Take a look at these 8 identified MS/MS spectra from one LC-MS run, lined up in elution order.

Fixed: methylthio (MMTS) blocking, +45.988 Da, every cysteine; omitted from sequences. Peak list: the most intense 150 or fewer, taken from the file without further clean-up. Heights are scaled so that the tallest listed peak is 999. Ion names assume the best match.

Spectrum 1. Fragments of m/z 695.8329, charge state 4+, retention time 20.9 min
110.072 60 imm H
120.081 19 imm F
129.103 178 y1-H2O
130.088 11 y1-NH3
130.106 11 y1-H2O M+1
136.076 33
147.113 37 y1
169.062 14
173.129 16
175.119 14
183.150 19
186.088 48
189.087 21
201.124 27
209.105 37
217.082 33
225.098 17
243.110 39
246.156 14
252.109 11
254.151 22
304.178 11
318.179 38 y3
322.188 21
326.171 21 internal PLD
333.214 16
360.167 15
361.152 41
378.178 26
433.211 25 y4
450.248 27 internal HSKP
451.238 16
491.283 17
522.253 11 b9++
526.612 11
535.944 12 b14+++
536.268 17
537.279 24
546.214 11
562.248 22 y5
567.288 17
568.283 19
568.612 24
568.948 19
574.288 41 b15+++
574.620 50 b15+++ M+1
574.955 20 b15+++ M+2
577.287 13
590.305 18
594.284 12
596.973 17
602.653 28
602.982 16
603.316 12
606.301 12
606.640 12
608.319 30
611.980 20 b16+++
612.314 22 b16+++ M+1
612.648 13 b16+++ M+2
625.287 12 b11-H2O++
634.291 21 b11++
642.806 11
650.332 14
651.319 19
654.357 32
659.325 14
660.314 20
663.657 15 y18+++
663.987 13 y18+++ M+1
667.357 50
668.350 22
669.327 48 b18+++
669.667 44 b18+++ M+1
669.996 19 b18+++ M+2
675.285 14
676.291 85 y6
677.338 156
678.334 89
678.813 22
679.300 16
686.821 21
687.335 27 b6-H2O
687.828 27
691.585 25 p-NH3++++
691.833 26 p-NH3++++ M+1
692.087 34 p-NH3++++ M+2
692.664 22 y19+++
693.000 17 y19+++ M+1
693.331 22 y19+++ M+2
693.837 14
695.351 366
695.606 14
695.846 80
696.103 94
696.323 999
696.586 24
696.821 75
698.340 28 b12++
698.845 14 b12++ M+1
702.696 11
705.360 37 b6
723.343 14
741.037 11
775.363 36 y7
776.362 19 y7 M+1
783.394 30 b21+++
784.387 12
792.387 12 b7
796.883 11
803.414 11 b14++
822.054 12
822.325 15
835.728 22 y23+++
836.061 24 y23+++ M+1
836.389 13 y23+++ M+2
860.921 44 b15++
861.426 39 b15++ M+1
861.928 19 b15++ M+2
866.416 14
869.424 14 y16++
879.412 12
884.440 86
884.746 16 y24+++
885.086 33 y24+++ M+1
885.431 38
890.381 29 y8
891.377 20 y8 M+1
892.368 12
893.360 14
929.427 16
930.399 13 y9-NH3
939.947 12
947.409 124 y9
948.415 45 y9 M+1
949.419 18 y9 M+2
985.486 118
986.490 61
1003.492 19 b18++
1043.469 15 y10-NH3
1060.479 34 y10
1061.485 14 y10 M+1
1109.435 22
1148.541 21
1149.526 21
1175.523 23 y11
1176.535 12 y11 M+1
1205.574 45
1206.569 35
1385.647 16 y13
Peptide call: KFNSIDSHNHSKPLDIGDVNEDGNK
Match probability: 99%
Other contenders: nothing close
Theoretical neutral mass: 2779.3161 Da; Precursor mass error: -4.9 ppm; Share of listed intensity explained: 34%; Organism: Saccharomyces cerevisiae

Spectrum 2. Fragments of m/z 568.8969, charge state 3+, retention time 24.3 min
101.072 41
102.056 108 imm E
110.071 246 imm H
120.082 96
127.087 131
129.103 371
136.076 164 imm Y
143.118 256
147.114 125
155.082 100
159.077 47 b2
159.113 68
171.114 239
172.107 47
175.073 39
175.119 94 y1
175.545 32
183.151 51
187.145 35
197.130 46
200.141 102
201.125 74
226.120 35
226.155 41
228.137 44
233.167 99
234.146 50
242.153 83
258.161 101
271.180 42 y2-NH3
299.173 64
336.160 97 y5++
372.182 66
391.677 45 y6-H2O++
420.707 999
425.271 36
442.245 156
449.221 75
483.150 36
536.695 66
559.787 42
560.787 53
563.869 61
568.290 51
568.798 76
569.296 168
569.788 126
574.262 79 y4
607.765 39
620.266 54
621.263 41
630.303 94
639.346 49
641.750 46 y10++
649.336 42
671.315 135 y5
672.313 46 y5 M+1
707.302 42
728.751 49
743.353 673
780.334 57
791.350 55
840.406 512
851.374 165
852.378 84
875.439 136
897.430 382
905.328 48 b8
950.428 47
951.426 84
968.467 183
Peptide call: TGTYHDDDEPCHLR
Match probability: 90%
Other contenders: nothing close
Theoretical neutral mass: 1703.6668 Da; Precursor mass error: +1.2 ppm; Share of listed intensity explained: 14%; Organism: Saccharomyces cerevisiae

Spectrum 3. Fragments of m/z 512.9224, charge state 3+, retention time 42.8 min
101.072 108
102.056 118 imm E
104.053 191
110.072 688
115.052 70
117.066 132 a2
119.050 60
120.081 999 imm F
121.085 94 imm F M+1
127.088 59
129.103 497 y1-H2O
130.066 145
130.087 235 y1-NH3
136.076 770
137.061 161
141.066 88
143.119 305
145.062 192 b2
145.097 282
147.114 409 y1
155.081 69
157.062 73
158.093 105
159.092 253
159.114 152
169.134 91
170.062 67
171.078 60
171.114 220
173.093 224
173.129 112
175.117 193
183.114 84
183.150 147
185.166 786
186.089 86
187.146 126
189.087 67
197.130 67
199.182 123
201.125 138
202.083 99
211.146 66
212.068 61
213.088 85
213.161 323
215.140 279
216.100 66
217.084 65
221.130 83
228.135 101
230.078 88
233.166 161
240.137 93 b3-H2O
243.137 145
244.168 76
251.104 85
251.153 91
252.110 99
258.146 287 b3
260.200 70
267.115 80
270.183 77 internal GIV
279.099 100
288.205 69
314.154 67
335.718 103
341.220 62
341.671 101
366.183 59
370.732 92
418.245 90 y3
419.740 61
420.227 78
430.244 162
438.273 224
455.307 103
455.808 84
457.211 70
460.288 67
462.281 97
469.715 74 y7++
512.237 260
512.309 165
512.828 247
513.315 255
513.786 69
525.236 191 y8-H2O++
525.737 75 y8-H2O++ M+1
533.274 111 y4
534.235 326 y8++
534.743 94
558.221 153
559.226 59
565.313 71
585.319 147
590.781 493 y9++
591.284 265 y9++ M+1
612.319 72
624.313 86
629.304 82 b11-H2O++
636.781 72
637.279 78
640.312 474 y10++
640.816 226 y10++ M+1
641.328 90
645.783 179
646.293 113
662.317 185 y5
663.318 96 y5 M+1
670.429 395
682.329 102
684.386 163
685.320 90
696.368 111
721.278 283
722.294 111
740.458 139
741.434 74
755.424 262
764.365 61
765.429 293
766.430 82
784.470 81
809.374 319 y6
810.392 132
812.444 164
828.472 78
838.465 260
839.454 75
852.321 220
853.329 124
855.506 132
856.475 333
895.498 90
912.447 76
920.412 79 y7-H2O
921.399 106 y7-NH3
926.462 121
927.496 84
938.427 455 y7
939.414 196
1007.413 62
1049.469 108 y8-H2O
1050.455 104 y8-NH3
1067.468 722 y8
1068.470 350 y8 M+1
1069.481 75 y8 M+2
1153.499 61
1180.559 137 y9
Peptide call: SGIVIEEFEDRDK
Match probability: 99%
Other contenders: nothing close
Theoretical neutral mass: 1535.7468 Da; Precursor mass error: -0.9 ppm; Share of listed intensity explained: 33%; Organism: Saccharomyces cerevisiae

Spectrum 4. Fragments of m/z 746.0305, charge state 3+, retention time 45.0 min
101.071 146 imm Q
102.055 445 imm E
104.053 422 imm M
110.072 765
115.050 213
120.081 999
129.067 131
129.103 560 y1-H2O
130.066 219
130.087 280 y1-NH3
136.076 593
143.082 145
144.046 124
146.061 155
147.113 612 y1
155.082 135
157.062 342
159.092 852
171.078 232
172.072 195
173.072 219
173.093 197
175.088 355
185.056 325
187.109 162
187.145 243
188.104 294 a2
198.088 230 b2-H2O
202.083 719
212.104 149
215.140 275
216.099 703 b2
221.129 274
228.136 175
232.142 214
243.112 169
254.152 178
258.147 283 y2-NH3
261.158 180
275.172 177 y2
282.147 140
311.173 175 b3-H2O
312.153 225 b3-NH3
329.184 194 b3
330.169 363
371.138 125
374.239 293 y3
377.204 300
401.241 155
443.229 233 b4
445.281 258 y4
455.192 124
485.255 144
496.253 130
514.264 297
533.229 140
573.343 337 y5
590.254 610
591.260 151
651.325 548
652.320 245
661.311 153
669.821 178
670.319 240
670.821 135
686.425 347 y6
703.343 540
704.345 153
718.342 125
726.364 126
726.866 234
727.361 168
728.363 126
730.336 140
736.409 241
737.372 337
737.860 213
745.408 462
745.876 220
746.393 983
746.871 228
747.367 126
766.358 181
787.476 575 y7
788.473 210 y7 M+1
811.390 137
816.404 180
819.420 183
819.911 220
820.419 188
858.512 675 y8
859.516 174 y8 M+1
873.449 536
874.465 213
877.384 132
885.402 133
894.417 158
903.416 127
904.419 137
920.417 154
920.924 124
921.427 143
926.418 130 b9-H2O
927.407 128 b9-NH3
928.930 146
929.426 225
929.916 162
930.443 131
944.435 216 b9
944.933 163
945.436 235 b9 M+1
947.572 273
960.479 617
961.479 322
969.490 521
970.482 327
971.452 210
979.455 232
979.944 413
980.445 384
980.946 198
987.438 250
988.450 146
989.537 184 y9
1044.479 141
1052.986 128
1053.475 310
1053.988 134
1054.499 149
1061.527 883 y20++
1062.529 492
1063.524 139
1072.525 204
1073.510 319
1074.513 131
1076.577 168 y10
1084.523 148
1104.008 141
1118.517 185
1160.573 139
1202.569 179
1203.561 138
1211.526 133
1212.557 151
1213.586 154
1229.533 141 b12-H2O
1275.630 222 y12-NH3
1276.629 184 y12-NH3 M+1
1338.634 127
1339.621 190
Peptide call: NTINPSSTEESSMATLQAVQK
Match probability: 99%
Other contenders: nothing close
Theoretical neutral mass: 2235.0689 Da; Precursor mass error: +0.3 ppm; Share of listed intensity explained: 26%; Organism: Saccharomyces cerevisiae

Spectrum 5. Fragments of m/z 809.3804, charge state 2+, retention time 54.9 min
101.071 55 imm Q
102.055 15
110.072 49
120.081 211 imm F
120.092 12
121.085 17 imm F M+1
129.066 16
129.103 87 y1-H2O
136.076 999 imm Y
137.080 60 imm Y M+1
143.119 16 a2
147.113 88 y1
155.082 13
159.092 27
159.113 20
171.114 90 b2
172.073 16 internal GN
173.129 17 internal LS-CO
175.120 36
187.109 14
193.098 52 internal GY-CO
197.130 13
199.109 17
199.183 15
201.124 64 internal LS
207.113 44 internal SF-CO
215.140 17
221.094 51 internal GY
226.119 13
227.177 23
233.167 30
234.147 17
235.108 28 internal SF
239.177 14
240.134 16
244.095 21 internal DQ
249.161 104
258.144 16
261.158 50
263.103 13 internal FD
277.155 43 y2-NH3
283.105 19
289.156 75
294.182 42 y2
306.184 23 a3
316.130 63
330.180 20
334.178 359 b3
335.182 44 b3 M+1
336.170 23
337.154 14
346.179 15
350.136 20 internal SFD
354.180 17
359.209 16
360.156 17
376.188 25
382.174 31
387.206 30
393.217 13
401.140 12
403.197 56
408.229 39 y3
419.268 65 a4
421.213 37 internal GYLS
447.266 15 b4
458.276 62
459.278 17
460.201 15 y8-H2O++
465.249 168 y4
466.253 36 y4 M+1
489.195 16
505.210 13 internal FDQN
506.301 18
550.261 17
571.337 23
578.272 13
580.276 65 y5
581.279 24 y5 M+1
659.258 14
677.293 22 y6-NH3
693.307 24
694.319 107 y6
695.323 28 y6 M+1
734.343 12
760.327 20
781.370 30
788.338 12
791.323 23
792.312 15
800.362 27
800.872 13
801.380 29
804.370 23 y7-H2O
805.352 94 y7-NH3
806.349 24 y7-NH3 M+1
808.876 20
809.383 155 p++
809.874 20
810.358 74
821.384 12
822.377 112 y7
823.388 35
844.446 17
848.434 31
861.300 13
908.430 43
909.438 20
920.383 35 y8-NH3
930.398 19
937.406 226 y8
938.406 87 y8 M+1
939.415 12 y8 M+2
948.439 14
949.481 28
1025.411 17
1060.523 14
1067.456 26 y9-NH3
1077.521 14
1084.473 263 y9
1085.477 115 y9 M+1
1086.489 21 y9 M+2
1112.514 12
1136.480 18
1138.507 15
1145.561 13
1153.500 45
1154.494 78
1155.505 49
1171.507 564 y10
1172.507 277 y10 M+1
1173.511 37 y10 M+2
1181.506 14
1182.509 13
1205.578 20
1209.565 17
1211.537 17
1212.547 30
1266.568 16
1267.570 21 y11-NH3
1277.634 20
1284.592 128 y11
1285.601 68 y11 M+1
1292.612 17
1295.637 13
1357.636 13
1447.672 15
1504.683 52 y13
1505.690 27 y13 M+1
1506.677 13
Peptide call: IGYLSFDQNDGNFK
Match probability: 99%
Other contenders: nothing close
Theoretical neutral mass: 1616.7471 Da; Precursor mass error: -0.5 ppm; Share of listed intensity explained: 71%; Organism: Saccharomyces cerevisiae

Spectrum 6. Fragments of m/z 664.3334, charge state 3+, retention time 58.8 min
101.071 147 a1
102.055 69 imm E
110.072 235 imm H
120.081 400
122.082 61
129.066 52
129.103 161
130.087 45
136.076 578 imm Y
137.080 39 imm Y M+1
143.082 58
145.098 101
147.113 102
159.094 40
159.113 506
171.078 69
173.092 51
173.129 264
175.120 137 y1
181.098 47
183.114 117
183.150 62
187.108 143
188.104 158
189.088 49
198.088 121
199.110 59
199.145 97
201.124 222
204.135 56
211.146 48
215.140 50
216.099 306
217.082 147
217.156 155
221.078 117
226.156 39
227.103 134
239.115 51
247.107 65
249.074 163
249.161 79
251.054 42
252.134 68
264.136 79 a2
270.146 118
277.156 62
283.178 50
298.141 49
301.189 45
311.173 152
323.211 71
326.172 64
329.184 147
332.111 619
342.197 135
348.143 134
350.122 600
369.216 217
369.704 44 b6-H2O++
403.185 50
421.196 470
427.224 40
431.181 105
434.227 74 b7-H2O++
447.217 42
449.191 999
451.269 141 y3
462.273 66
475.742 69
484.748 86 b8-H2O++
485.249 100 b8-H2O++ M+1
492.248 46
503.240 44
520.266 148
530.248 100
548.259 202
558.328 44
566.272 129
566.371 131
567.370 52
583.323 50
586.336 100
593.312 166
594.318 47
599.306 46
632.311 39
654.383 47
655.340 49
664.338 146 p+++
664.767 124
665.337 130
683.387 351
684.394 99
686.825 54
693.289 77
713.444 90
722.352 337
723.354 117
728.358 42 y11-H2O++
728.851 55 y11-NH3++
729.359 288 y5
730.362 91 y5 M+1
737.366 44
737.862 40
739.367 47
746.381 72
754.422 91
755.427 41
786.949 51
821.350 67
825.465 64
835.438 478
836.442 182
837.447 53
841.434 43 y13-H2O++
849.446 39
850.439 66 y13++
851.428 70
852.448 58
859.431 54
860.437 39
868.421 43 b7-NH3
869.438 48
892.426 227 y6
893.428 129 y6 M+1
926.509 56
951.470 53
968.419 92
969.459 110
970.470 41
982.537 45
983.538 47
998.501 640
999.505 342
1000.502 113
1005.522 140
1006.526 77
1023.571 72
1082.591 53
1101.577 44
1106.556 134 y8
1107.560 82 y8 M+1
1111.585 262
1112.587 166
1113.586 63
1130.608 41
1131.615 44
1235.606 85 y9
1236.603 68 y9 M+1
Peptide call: QYLLTHETLYYDLYR
Match probability: 99%
Other contenders: nothing close
Theoretical neutral mass: 1989.9836 Da; Precursor mass error: -2.6 ppm; Share of listed intensity explained: 17%; Organism: Saccharomyces cerevisiae

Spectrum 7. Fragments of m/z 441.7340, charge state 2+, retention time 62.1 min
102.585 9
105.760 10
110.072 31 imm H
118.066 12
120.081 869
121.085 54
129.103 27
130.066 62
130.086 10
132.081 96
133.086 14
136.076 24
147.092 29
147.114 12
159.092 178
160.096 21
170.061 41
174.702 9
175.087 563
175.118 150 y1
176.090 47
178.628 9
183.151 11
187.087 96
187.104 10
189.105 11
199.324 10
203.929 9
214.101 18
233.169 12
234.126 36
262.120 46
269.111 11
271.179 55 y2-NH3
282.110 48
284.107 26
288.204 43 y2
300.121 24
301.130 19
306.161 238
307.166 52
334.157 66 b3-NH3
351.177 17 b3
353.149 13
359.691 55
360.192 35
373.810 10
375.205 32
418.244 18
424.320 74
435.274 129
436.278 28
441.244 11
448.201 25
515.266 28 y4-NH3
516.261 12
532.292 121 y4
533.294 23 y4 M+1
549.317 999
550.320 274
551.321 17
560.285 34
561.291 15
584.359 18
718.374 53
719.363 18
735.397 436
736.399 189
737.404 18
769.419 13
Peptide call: HNVPM(ox)IR
Match probability: 90%
Other contenders: nothing close
Theoretical neutral mass: 881.4542 Da; Precursor mass error: -0.8 ppm; Share of listed intensity explained: 9%; Organism: Saccharomyces cerevisiae

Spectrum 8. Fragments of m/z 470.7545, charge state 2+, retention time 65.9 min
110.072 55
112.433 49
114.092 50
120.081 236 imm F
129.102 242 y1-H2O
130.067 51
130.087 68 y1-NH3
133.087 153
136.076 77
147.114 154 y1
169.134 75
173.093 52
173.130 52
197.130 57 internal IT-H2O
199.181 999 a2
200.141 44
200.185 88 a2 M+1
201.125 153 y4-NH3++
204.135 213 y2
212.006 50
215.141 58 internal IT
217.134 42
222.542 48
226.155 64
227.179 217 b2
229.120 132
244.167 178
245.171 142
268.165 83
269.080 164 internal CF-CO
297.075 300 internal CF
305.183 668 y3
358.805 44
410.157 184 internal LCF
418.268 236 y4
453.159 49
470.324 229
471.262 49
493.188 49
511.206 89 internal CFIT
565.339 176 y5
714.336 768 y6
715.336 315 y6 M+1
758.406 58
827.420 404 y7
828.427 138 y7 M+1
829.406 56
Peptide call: ILCFITGK
Match probability: 99%
Other contenders: nothing close
Theoretical neutral mass: 939.4922 Da; Precursor mass error: +2.4 ppm; Share of listed intensity explained: 75%; Organism: Saccharomyces cerevisiae

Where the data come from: Species: Saccharomyces cerevisiae. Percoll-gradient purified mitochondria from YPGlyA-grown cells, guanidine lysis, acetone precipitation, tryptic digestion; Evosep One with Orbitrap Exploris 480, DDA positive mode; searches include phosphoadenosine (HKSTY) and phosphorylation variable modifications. The sample: material: mitochondria; method: Orbitrap Exploris 480, DDA positive mode. The protease here was trypsin.